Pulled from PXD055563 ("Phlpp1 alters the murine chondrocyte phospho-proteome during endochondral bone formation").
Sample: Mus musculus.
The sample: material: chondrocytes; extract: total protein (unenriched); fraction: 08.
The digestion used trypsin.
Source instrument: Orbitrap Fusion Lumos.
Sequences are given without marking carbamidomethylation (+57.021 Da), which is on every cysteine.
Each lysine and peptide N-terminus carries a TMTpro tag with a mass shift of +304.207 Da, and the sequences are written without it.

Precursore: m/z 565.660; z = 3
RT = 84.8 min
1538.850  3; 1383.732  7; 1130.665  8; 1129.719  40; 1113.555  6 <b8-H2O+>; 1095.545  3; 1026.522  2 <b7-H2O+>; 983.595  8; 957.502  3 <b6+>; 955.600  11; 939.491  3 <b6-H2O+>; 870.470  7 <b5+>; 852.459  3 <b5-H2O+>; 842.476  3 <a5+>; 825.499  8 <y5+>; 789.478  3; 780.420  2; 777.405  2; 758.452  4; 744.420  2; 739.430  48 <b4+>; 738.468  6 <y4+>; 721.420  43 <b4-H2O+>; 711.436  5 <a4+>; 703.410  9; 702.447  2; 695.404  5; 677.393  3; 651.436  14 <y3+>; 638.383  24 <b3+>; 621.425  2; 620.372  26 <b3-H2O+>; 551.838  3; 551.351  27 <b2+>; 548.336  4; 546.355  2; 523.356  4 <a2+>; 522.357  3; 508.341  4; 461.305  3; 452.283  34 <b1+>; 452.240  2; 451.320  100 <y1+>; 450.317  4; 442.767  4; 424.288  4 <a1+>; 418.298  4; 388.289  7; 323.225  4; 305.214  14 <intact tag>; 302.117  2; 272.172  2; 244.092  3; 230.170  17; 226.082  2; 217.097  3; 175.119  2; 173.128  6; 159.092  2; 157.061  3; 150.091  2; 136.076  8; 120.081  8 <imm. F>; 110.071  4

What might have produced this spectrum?
1. FVSTMSSSIK (very strong)

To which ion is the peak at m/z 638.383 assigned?
m/z 638.383 is due to b3+, that is, the first 3 residues (FVS), charge 1+.

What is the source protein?
Core histone macro-H2A.1 (Macroh2a1, Q9QZQ8), residues 335 to 344.